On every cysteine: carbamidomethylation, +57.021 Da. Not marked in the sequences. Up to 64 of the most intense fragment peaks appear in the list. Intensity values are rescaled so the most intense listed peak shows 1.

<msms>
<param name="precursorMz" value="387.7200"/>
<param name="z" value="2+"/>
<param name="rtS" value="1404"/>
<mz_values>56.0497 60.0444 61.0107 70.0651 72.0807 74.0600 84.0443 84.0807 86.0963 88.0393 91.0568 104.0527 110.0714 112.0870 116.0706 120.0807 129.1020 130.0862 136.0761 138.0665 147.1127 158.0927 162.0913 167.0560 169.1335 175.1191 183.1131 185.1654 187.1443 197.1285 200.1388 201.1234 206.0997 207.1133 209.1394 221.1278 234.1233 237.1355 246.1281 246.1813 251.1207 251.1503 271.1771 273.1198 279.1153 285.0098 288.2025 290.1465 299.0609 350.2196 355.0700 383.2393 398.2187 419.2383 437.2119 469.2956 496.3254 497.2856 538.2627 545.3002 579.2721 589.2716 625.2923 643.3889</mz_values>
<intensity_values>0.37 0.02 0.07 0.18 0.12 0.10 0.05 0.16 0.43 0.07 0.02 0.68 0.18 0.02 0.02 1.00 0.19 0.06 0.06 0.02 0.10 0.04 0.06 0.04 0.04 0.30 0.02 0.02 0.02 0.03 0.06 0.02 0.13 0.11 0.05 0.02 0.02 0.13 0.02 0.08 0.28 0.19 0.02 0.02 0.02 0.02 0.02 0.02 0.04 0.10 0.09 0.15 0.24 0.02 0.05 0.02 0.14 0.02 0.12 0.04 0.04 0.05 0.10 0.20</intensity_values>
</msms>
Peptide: KAAEEVK
ID confidence: toss-up, 50%
Other candidates: KAEEAVK - long shot, 10%
More than one peptide fits the precursor and some of the fragments.
Fragment matches, assuming the first: 72.08 [Imm-V] | 84.04 [Imm-E-H2O] | 84.08 [Imm-K-NH3] | 129.10 [y1-H2O] | 130.09 [y1-NH3] | 147.11 [y1] | 183.11 [b2-NH3] | 200.14 [b2] | 246.18 [y2] | 271.18 [b3]

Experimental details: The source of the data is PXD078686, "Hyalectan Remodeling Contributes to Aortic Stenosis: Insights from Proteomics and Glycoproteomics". Species: Homo sapiens. Experimental condition: material: aortic valve leaflet; extract: 4 M guanidine hydrochloride extract (core matrisome), deglycosylated. The digest was prepared with trypsin. The measurements used Q Exactive HF as the mass spectrometer and HCD for fragmentation.